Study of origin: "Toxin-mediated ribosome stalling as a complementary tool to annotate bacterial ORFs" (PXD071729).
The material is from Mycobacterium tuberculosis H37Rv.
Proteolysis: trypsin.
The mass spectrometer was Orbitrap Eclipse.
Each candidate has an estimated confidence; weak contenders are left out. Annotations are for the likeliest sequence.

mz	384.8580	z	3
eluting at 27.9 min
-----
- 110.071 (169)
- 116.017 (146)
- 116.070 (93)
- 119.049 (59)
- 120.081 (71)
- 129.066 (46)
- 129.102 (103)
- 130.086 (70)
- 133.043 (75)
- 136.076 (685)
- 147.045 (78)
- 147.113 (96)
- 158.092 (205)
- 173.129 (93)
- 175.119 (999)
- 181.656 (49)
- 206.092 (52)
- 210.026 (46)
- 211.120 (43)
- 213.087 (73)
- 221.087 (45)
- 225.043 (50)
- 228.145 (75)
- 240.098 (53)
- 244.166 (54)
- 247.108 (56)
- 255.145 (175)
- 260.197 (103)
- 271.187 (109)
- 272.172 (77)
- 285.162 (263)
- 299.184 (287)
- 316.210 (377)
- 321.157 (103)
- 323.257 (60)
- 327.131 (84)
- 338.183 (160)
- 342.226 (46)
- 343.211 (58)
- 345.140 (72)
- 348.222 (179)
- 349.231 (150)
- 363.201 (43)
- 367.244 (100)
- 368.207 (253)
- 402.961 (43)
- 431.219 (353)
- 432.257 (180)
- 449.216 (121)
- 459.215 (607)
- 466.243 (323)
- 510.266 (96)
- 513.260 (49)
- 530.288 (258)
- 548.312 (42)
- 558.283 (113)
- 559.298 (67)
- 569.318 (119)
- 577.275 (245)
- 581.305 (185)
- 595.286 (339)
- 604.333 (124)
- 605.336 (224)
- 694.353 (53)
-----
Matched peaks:
133.043: Imm-C(cam)
136.076: Imm-Y
158.092: y1-NH3
175.119: y1
211.120: b2-NH3
228.145: b2
271.187: a3
299.184: b3
321.157: y2-NH3
338.183: y2
431.219: a4
449.216: y3-NH3
459.215: b4
466.243: y3
530.288: a5
558.283: b5
577.275: y4-H2O
595.286: y4
694.353: y5
ID: RAAC[+57.0215]VEQYR
Reliability: 99%
Modified residues: carbamidomethylation on C4; Elemental formula: C47H77N17O15S; Calculated monoisotopic mass: 1151.5506 Da; Explained intensity: 52%; Bonds covered: 7 of 8; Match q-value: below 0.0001; Observed mass: 1151.552 Da; Residues the ladder does not order: R1-A2